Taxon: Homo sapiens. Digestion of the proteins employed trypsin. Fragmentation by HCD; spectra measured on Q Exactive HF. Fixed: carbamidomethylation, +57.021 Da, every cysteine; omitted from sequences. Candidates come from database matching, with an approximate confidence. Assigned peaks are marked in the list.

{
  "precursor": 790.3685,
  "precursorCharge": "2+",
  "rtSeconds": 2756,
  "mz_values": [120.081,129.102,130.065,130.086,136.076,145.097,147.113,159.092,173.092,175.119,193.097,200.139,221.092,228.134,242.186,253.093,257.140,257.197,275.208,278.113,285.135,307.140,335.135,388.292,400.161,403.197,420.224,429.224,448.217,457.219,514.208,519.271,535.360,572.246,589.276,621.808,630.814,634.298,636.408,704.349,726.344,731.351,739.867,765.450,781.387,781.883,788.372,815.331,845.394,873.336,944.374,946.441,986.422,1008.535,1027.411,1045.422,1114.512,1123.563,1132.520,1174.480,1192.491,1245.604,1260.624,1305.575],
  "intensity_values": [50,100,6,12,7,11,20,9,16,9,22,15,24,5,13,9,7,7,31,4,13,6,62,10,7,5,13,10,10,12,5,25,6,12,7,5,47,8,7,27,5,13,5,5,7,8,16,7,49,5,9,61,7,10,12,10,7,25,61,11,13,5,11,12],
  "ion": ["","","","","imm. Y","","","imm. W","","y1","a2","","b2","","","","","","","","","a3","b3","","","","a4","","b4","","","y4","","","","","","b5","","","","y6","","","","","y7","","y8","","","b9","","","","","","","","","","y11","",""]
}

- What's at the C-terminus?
  Arginine, i.e. R.

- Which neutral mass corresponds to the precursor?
  1578.722 Da, i.e. (m/z − 1.00728) × 2.

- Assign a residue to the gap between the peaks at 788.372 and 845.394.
  Gap: 57.022 | Match: glycine (G) | Residue mass: 57.021

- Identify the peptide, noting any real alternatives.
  {"GYNIWTGGPDACLR": "99%"}

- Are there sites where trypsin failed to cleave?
  None.

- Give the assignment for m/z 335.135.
  Peak m/z 335.135 -> b3: the first 3 residues (GYN), charge 1+.

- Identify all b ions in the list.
  b2, b3, b4, b5 and b9.

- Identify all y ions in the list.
  y1, y4, y6, y7, y8 and y11.